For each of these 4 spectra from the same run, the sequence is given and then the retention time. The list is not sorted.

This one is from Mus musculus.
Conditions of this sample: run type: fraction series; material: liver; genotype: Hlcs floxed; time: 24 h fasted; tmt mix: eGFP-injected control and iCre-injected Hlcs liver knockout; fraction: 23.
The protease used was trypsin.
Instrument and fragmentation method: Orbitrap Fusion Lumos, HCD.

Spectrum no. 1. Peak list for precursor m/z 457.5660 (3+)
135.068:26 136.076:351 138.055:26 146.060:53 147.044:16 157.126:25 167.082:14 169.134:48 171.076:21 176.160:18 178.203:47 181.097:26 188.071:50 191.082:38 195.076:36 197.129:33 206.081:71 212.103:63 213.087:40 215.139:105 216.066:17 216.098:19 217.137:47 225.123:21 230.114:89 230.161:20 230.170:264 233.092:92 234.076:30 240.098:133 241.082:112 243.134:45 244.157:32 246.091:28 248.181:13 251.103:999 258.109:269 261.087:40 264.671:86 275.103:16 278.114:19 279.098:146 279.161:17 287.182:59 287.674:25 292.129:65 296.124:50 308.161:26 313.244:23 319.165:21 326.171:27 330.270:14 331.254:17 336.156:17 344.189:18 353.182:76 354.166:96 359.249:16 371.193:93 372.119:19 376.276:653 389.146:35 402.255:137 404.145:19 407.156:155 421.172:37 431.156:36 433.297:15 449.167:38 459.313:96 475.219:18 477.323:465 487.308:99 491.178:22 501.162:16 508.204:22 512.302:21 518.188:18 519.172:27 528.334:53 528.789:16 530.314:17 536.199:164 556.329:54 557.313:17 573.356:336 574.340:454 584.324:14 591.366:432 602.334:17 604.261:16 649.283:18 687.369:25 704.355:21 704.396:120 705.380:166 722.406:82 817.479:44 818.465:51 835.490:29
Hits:
1) DYQELMNTK[TMT6plex] (high)
Ion assignments:
immonium Y 136.076
int. EL-CO 215.139
int. NT 216.098
int. EL-H2O 225.123
int. QE-CO 230.114
y2-H2O++ 230.161
cleaved tag 230.170
int. QE-H2O 240.098
int. EL 243.134
int. MN 246.091
a2 251.103
int. QE 258.109
b2-H2O 261.087
b2 279.098
y3-H2O++ 287.182
y3-NH3++ 287.674
int. YQ 292.129
int. QEL-H2O 353.182
y1-NH3 359.249
int. QEL 371.193
y1 376.276
b3-H2O 389.146
b3 407.156
int. YQE 421.172
y2-H2O 459.313
y2 477.323
a4 508.204
b4-H2O 518.188
b4-NH3 519.172
b4 536.199
y3-H2O 573.356
y3-NH3 574.340
y3 591.366
b5 649.283
y4-H2O 704.396
y4-NH3 705.380
y4 722.406
y5-H2O 817.479
y5-NH3 818.465
y5 835.490
RT: 51.8 min

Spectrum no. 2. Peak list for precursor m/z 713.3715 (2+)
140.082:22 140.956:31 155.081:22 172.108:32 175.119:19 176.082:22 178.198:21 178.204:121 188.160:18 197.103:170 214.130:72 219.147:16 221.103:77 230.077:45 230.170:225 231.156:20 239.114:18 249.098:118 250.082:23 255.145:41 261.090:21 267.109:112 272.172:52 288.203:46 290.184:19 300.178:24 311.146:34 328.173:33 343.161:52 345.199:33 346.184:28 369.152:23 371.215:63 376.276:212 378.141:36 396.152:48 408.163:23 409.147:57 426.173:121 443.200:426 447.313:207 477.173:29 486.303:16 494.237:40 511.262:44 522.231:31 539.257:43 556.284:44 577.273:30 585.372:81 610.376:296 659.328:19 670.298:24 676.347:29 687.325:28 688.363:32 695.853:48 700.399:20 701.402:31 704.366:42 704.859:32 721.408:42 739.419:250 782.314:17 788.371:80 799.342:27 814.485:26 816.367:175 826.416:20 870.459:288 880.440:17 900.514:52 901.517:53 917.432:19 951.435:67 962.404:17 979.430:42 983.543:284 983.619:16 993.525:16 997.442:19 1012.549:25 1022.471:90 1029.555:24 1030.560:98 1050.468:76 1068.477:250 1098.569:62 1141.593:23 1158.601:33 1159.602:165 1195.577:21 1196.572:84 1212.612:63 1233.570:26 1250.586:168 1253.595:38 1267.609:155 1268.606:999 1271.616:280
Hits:
1) GRNDLMEYAK[TMT6plex] (high)
Ion assignments:
b2-NH3 197.103
b2 214.130
cleaved tag 230.170
a3 300.178
b3-NH3 311.146
b3 328.173
int. NDL 343.161
y1 376.276
b4-NH3 426.173
b4 443.200
y2 447.313
b5-NH3 539.257
b5 556.284
y3 610.376
a6 659.328
b6-NH3 670.298
y9-NH3++ 676.347
b6 687.325
p-H2O++ 704.366
p-NH3++ 704.859
y4-H2O 721.408
y4 739.419
a7 788.371
b7-NH3 799.342
b7 816.367
y5 870.459
a8 951.435
b8-NH3 962.404
b8 979.430
y6 983.543
a9 1022.471
b9 1050.468
y7 1098.569
y8-NH3 1195.577
y8 1212.612
RT: 42.6 min

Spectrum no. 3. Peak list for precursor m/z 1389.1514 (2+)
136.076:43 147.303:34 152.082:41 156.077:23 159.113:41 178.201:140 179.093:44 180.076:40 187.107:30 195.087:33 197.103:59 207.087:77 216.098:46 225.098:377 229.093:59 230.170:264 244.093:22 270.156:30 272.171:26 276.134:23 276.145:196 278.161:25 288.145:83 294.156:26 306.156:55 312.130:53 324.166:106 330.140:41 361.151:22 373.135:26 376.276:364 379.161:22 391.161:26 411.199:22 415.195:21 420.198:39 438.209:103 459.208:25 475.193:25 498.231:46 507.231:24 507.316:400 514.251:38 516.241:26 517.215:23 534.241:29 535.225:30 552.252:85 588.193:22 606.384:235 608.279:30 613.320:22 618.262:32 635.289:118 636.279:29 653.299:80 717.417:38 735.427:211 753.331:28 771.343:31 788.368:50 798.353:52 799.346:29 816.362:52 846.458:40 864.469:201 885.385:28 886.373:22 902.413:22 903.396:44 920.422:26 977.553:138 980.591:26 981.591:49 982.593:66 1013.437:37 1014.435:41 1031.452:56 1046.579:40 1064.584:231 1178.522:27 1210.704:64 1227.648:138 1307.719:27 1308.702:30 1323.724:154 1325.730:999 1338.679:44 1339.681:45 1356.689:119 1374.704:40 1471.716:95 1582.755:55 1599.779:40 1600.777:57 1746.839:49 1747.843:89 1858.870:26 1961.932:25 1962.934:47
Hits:
1) HSVNNTYSQFQDEYSLEEVMK[TMT6plex] (high)
Ion assignments:
immonium Y 136.076
int. SV-CO 159.113
int. SV 187.107
a2 197.103
b2-H2O 207.087
int. NT 216.098
b2 225.098
int. NN 229.093
cleaved tag 230.170
int. QD 244.093
int. QF 276.134
b3-H2O 306.156
int. NNT-H2O 312.130
b3 324.166
int. NNT 330.140
int. NTY-H2O 361.151
int. QDE 373.135
y1 376.276
int. NTY 379.161
int. FQD 391.161
int. SVNN 415.195
b4-H2O 420.198
b4 438.209
int. SLEE 459.208
y2 507.316
b5-H2O 534.241
b5-NH3 535.225
b5 552.252
y3 606.384
b6-H2O 635.289
b6-NH3 636.279
b6 653.299
y4-H2O 717.417
y4 735.427
a7 788.368
b7-H2O 798.353
b7 816.362
y5-H2O 846.458
y5 864.469
b8-H2O 885.385
b8-NH3 886.373
b8 903.396
y6 977.553
b9-H2O 1013.437
b9-NH3 1014.435
b9 1031.452
y7-H2O 1046.579
y7 1064.584
b10 1178.522
y8 1227.648
y9-H2O 1338.679
y9-H2O iso1 1339.681
y9 1356.689
y10 1471.716
y11-NH3 1582.755
y11 1599.779
y11 iso1 1600.777
y12 1746.839
y12 iso1 1747.843
y14 1961.932
y14 iso1 1962.934
RT: 62.3 min

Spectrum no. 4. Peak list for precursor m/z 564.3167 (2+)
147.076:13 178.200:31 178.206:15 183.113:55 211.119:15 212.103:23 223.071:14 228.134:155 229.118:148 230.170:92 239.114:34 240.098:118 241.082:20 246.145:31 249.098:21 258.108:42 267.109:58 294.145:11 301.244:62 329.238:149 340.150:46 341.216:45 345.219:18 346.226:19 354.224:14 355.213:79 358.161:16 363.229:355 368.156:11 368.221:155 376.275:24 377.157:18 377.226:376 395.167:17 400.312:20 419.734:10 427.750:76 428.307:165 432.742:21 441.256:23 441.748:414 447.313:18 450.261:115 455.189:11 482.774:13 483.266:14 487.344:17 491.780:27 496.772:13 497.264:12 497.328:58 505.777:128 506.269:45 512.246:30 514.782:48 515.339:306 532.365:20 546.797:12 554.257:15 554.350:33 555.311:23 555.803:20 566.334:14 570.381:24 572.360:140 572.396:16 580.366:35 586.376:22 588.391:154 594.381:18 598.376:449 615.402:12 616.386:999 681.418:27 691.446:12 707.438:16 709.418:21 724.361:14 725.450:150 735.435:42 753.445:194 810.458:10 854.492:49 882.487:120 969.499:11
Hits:
1) [TMT6plex]-VVSTHEQV (high)
Ion assignments:
int. TH-CO 211.119
y2-H2O 228.134
y2-NH3 229.118
cleaved tag 230.170
int. TH 239.114
int. EQ-H2O 240.098
y2 246.145
int. HE-H2O 249.098
int. EQ 258.108
int. HE 267.109
a1 301.244
b1 329.238
y3-NH3 358.161
int. THE 368.156
b5-H2O++ 368.221
int. HEQ-H2O 377.157
b5++ 377.226
int. HEQ 395.167
a2 400.312
b2 428.307
b6-H2O++ 432.742
b6++ 441.748
int. STHE 455.189
a3 487.344
b7-H2O++ 496.772
b7-NH3++ 497.264
b3-H2O 497.328
b7++ 505.777
y4 512.246
b3 515.339
p-H2O++ 555.311
p-NH3++ 555.803
a4 588.391
b4-H2O 598.376
b4 616.386
a5 725.450
b5-H2O 735.435
b5 753.445
a6 854.492
b6 882.487
RT: 31.1 min